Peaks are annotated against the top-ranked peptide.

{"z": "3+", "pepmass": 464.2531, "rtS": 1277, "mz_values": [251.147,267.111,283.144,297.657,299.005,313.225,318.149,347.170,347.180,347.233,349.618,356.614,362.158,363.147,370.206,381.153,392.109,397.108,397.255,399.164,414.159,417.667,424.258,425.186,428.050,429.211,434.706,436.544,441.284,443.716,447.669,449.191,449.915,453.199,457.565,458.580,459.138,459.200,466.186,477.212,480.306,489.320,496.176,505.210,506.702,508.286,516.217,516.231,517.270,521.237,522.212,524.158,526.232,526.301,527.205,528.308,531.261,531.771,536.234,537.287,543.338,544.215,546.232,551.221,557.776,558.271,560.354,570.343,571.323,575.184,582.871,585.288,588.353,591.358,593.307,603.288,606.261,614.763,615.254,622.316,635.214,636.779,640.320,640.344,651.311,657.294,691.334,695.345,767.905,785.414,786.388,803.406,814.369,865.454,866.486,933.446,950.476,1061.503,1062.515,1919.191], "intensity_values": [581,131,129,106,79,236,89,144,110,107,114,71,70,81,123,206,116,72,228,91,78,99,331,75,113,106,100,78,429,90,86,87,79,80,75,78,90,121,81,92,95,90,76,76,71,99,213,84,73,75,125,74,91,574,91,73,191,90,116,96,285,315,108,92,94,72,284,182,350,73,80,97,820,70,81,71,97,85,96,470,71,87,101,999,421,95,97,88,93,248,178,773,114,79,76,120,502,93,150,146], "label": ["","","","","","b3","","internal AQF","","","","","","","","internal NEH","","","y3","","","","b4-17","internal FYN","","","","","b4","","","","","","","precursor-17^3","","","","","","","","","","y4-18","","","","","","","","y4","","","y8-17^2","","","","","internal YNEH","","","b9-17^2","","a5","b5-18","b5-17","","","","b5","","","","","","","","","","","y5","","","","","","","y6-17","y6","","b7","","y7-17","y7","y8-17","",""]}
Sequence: KIAQFYNEHLK (confidence 0.99)
Molecular formula: C65H99N17O17
Calculated mass: 1389.7405 Da
Precursor mass error: -2.2 ppm
Share of listed intensity explained: 46%
Bonds covered: 6 of 10
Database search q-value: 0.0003

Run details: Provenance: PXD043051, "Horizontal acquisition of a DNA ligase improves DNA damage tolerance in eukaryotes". This sample is of Adineta vaga origin. Sample details: material: whole animal soluble protein extract. The enzyme used for digestion was trypsin. Spectra from timsTOF Pro.